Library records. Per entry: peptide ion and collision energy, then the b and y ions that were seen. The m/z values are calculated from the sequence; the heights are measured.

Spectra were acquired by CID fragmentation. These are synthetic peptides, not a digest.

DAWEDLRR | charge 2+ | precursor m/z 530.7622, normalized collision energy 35
175.119 <6%> = y1
187.071 <1%> = b2
280.169 <2%> = y4 2+
344.690 <2%> = y5 2+
373.151 <2%> = b3
437.730 <5%> = y6 2+
444.304 <12%> = y3
473.249 <100%> = y7 2+
502.193 <14%> = b4
559.331 <3%> = y4
617.220 <3%> = b5
688.374 <1%> = y5
886.405 <6%> = b7

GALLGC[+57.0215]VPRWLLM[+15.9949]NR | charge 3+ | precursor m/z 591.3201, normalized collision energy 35
242.150 <10%> = b3
355.234 <9%> = b4
412.255 <2%> = b5
549.281 <32%> = y4
551.303 <9%> = y8 2+
572.286 <1%> = b6
600.837 <2%> = y9 2+
612.340 <2%> = b11 2+
671.354 <2%> = b7
680.852 <9%> = y10 2+
709.363 <100%> = y11 2+
765.905 <38%> = y12 2+
822.447 <5%> = y13 2+

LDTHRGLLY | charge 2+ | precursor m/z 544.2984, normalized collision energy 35
182.081 <8%> = y1
229.118 <4%> = b2
295.165 <19%> = y2
330.166 <1%> = b3
340.677 <3%> = b6 2+
379.719 <5%> = y6 2+
397.219 <48%> = b7 2+
430.243 <55%> = y7 2+
453.761 <100%> = b8 2+
465.271 <1%> = y4
467.225 <3%> = b4
487.756 <13%> = y8 2+
621.372 <12%> = y5
623.326 <7%> = b5
680.347 <3%> = b6
758.431 <9%> = y6
793.432 <38%> = b7
859.478 <8%> = y7
906.516 <10%> = b8
974.505 <2%> = y8

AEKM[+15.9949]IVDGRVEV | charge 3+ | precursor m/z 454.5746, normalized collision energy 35
201.087 <5%> = b2
238.612 <1%> = b4 2+
247.129 <1%> = y2
280.164 <3%> = y5 2+
295.154 <6%> = b5 2+
329.182 <2%> = b3
337.677 <17%> = y6 2+
344.689 <52%> = b6 2+
346.197 <6%> = y3
387.211 <23%> = y7 2+
402.202 <27%> = b7 2+
430.713 <3%> = b8 2+
443.753 <48%> = y8 2+
476.217 <5%> = b4
502.298 <2%> = y4
508.763 <3%> = b9 2+
517.271 <2%> = y9 2+
558.298 <12%> = b10 2+
559.320 <18%> = y5
581.318 <38%> = y10 2+
589.301 <31%> = b5
622.819 <71%> = b11 2+
645.840 <5%> = y11 2+
674.347 <100%> = y6
688.370 <9%> = b6
773.415 <5%> = y7
803.397 <2%> = b7

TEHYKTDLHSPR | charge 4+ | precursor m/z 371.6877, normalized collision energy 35
175.119 <2%> = y1
180.106 <3%> = y3 2+
231.098 <8%> = b2
248.635 <10%> = y4 2+
272.172 <11%> = y2
275.812 <2%> = y7 3+
292.468 <1%> = b7 3+
305.177 <86%> = y5 2+
318.510 <1%> = y8 3+
330.161 <6%> = b5 2+
359.204 <30%> = y3
362.690 <100%> = y6 2+
375.849 <2%> = b9 3+
380.685 <1%> = b6 2+
404.860 <10%> = b10 3+
413.214 <35%> = y7 2+
418.551 <49%> = y10 3+
438.198 <55%> = b7 2+
461.565 <19%> = y11 3+
477.262 <3%> = y8 2+
494.740 <4%> = b8 2+
496.263 <2%> = y4
531.220 <2%> = b4
558.793 <2%> = y9 2+
563.270 <4%> = b9 2+
659.315 <1%> = b5

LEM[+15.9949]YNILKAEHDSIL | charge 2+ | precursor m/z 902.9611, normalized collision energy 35
390.169 <3%> = b3
513.285 <1%> = y9 2+
553.233 <3%> = b4
569.827 <2%> = y10 2+
584.304 <15%> = y5
626.848 <2%> = y11 2+
667.276 <4%> = b5
679.842 <7%> = b11 2+
708.380 <4%> = y12 2+
713.346 <4%> = y6
737.356 <38%> = b12 2+
780.360 <48%> = b6
781.898 <56%> = y13 2+
784.384 <13%> = y7
837.414 <100%> = b14 2+
846.419 <16%> = y14 2+
893.444 <10%> = b7
912.479 <11%> = y8
1021.539 <5%> = b8
1025.563 <16%> = y9
1092.576 <7%> = b9
1138.647 <5%> = y10
1221.618 <17%> = b10
1252.690 <4%> = y11
1358.677 <4%> = b11
1415.753 <7%> = y12
1562.788 <1%> = y13

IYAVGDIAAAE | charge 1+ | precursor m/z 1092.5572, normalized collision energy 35
447.260 <1%> = b4
474.256 <2%> = y5
589.283 <4%> = y6
619.309 <9%> = b6
646.304 <3%> = y7
732.393 <16%> = b7
745.373 <8%> = y8
803.430 <28%> = b8
816.410 <8%> = y9
874.467 <59%> = b9
945.504 <100%> = b10
979.473 <3%> = y10

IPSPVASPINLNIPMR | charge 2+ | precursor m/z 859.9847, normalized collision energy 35
298.176 <2%> = b3
403.212 <33%> = y3
494.297 <4%> = b5
516.296 <6%> = y4
534.305 <3%> = y9 2+
565.334 <8%> = b6
577.821 <2%> = y10 2+
613.340 <1%> = y11 2+
630.339 <11%> = y5
652.366 <6%> = b7
711.400 <53%> = y13 2+
743.423 <7%> = y6
749.419 <2%> = b8
754.916 <13%> = y14 2+
803.443 <38%> = y15 2+
970.550 <4%> = y8
976.546 <3%> = b10
1067.603 <100%> = y9
1089.630 <4%> = b11
1154.635 <63%> = y10
1203.673 <5%> = b12
1225.672 <44%> = y11
1316.757 <14%> = b13
1324.741 <5%> = y12
1421.793 <20%> = y13
1508.825 <18%> = y14
1544.850 <1%> = b15

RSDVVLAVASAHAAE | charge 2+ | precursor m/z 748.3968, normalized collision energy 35
359.167 <7%> = b3
371.216 <2%> = b7 2+
420.751 <6%> = b8 2+
427.194 <7%> = y4
456.269 <3%> = b9 2+
458.236 <3%> = b4
498.231 <3%> = y5
499.785 <1%> = b10 2+
557.304 <7%> = b5
585.263 <7%> = y6
603.833 <71%> = b12 2+
626.830 <2%> = y13 2+
639.352 <100%> = b13 2+
656.300 <17%> = y7
670.388 <10%> = b6
674.870 <64%> = b14 2+
741.425 <8%> = b7
755.368 <2%> = y8
826.405 <6%> = y9
840.494 <26%> = b8
911.531 <15%> = b9
939.489 <5%> = y10
998.563 <8%> = b10
1038.558 <2%> = y11
1069.600 <44%> = b11
1137.626 <7%> = y12
1206.659 <2%> = b12
1252.653 <3%> = y13

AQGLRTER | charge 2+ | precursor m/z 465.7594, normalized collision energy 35
175.119 <77%> = y1
200.103 <22%> = b2
257.124 <10%> = b3
281.159 <2%> = y4 2+
304.162 <9%> = y2
314.182 <1%> = b6 2+
337.701 <4%> = y5 2+
366.212 <22%> = y6 2+
370.208 <4%> = b4
405.209 <29%> = y3
430.241 <13%> = y7 2+
526.310 <12%> = b5
561.310 <3%> = y4
627.357 <6%> = b6
731.416 <8%> = y6
756.400 <100%> = b7

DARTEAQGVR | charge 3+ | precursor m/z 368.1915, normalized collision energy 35
166.108 <1%> = y3 2+
175.119 <5%> = y1
187.071 <7%> = b2
230.137 <12%> = y4 2+
265.656 <12%> = y5 2+
274.187 <6%> = y2
287.135 <10%> = b5 2+
322.654 <47%> = b6 2+
330.177 <1%> = y6 2+
331.209 <100%> = y3
343.172 <4%> = b3
380.701 <2%> = y7 2+
386.683 <35%> = b7 2+
415.194 <8%> = b8 2+
444.220 <4%> = b4
459.267 <58%> = y4
464.728 <12%> = b9 2+
494.270 <1%> = y9 2+
530.305 <7%> = y5
573.263 <16%> = b5
644.300 <13%> = b6

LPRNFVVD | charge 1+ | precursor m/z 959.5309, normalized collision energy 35
332.182 <3%> = y3
367.245 <4%> = b3
481.288 <3%> = b4
628.357 <3%> = b5
727.425 <16%> = b6
749.394 <43%> = y6
826.493 <100%> = b7
846.447 <6%> = y7